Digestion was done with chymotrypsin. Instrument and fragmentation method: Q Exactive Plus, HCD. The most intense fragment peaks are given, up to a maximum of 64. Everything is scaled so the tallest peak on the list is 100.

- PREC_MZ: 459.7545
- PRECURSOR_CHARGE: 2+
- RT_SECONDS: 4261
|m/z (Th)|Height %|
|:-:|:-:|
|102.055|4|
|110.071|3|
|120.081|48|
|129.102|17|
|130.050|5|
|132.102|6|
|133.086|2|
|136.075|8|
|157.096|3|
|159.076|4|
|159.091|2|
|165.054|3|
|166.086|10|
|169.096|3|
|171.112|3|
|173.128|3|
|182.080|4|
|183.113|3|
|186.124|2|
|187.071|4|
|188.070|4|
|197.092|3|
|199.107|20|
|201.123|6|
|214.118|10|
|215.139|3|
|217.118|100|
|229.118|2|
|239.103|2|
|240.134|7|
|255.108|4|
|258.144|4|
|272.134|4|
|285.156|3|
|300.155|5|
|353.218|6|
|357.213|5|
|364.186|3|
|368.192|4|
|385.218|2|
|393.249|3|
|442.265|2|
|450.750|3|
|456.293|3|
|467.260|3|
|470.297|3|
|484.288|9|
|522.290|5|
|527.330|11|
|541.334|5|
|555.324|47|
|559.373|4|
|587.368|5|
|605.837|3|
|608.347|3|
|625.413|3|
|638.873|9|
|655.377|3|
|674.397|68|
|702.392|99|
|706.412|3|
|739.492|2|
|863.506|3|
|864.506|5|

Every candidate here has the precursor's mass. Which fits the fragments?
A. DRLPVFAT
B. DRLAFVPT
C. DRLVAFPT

The answer is C, DRLVAFPT.

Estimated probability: 0.99
Labelled peaks: 102.055 = y1-H2O; 120.081 = imm(F); 171.112 = internal VA; 199.107 = y2-H2O; 217.118 = y2; 255.108 = b2-NH3; 272.134 = b2; 364.186 = y3; 368.192 = b3-NH3; 385.218 = b3; 450.750 = precursor-H2O^2; 456.293 = a4; 467.260 = b4-NH3; 484.288 = b4; 527.330 = a5; 555.324 = b5; 674.397 = a6; 702.392 = b6